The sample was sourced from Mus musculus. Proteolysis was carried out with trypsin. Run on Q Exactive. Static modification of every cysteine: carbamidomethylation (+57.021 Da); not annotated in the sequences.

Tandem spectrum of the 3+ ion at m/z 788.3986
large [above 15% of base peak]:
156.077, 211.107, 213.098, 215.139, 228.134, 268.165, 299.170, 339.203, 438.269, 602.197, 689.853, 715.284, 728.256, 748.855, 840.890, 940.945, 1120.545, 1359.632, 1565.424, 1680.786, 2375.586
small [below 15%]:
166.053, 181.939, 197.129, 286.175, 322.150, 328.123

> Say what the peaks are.
- 156.077: y1 +H
- 213.098: y2 +G
- 328.123: y3 +D
- 602.197: y5 +NC
- 715.284: y6 +L
- 1359.632: y12
- 748.855: y13²⁺ +H
- 1680.786: y15 +PS
- 840.890: y15²⁺
- 940.945: y17²⁺ +TV
- 228.134: b2 +VQ
- 299.170: b3 +A
- 211.107: b2-NH3
- 197.129: int(VP)
- 215.139: int(LT)
- 268.165: int(ALT-H2O)
- 286.175: int(ALT)
- 322.150: int(PSH)

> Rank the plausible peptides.
VQAALTVPSHPYGITLLNCDGH
ID confidence: firm

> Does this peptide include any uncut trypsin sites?
Missed cleavages: none.